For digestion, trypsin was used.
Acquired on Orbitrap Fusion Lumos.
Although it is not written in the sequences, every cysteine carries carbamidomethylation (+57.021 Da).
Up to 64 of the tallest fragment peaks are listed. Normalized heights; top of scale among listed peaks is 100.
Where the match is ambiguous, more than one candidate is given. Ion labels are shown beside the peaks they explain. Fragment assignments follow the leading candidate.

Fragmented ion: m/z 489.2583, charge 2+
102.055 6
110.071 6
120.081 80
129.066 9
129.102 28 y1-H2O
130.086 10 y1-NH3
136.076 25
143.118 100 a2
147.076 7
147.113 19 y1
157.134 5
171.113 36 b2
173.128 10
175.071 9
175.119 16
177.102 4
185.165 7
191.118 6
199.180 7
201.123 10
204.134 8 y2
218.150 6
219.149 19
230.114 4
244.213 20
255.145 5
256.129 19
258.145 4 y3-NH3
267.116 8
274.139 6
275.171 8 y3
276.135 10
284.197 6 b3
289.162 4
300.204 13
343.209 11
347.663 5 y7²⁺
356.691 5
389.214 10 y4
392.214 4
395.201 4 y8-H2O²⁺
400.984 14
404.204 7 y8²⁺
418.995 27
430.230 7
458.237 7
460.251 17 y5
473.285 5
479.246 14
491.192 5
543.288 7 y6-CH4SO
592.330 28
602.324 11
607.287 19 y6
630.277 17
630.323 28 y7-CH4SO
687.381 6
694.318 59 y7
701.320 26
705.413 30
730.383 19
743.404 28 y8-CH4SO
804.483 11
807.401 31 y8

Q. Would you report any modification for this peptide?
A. Yes, report oxidation on M5.

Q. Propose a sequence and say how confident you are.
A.
  GILSM(ox)ANAGK	firm
Likely interfering peptide: SSVLLSSSAK [z=2] - b2 175.071, y2 218.150, b3 274.139, y4 392.214, y5 479.246, y6 592.330, y7 705.413, y8 804.483